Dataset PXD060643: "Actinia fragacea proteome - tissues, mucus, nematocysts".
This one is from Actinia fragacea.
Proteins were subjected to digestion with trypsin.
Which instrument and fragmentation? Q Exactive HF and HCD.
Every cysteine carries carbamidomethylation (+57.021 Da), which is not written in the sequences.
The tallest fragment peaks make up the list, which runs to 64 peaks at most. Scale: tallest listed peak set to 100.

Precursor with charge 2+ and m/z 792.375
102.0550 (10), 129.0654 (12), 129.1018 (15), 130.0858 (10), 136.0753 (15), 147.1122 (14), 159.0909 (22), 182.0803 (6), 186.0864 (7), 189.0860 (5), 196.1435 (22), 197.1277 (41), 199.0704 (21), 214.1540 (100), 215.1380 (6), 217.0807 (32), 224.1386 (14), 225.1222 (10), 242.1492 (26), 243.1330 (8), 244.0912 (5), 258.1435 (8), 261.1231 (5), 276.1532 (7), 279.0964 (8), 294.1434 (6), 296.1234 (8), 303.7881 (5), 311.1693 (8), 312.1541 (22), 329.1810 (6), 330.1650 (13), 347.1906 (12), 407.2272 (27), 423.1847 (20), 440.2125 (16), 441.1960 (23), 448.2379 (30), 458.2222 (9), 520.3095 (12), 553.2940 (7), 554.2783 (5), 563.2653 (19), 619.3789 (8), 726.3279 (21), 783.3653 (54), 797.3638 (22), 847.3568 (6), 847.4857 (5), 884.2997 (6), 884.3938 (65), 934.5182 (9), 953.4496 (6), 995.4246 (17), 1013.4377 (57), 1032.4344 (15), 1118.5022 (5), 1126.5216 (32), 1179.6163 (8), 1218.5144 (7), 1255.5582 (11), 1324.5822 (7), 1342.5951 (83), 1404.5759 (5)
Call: QISELESAYDTAEK, probability 99%
Mods: none
Chemical formula: C67H106N16O28
Intensity explained: 76%
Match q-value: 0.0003
Peak assignments:
102.0550	immonium E
129.1018	y1-H2O
130.0858	y1-NH3
136.0753	immonium Y
147.1122	y1
189.0860	SE-CO internal
199.0704	SE-H2O internal
214.1540	a2
215.1380	EL-CO internal
217.0807	SE internal
224.1386	b2-H2O
225.1222	b2-NH3
242.1492	b2
243.1330	EL internal
258.1435	y2-H2O
276.1532	y2
279.0964	YD internal
311.1693	b3-H2O
312.1541	b3-NH3
329.1810	b3
330.1650	y3-NH3
347.1906	y3
440.2125	b4-H2O
441.1960	b4-NH3
448.2379	y4
458.2222	b4
553.2940	b5-H2O
554.2783	b5-NH3
563.2653	y5
726.3279	y6
783.3653	p-H2O 2+
797.3638	y7
884.3938	y8
995.4246	y9-H2O
1013.4377	y9
1118.5022	b10-H2O
1126.5216	y10
1255.5582	y11
1324.5822	y12-H2O
1342.5951	y12